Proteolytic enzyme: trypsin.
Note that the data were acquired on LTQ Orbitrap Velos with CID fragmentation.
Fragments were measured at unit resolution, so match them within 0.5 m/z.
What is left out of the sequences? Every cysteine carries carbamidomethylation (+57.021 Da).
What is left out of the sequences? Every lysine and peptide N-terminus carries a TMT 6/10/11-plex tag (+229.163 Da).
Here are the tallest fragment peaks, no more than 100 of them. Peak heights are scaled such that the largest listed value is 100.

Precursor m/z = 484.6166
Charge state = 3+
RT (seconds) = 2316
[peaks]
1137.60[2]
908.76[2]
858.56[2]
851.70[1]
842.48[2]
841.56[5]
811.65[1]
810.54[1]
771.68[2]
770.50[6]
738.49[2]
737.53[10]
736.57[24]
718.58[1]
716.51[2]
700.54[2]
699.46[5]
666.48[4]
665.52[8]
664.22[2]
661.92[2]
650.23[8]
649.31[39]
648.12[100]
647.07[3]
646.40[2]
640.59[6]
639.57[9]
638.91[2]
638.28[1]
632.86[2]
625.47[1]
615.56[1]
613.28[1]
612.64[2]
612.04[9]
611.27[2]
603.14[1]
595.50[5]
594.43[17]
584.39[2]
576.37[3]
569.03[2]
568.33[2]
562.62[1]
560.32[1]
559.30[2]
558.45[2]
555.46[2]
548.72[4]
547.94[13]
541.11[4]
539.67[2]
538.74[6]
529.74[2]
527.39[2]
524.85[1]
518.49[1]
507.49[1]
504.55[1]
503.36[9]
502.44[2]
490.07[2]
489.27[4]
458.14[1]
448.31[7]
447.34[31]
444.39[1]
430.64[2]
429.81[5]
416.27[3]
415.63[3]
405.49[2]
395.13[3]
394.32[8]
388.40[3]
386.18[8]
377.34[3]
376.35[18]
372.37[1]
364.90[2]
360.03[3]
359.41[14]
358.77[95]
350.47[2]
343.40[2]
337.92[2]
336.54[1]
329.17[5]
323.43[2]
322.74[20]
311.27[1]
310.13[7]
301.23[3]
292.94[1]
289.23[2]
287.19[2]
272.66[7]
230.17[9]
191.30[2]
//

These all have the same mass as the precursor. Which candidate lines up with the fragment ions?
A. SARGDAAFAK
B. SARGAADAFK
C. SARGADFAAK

(A)
Matched b and y ions stand at 18 for A, 13 for B and 14 for C.

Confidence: confident, 99%
Interpreted peaks:
mz,ion
301.23,b(4)²⁺
358.77,b(5)²⁺
376.35,y(1)
377.34,y(1) iso1
388.40,b(2)
394.32,b(6)²⁺
429.81,b(7)²⁺
447.34,y(2)
448.31,y(2) iso1
503.36,b(8)²⁺
568.33,y(9)²⁺
584.39,b(4)-NH3
594.43,y(3)
595.50,y(3) iso1
665.52,y(4)
666.48,y(4) iso1
699.46,b(5)-NH3
700.54,b(5)-NH3 iso1
736.57,y(5)
737.53,y(5) iso1
770.50,b(6)-NH3
771.68,b(6)-NH3 iso1
858.56,b(7)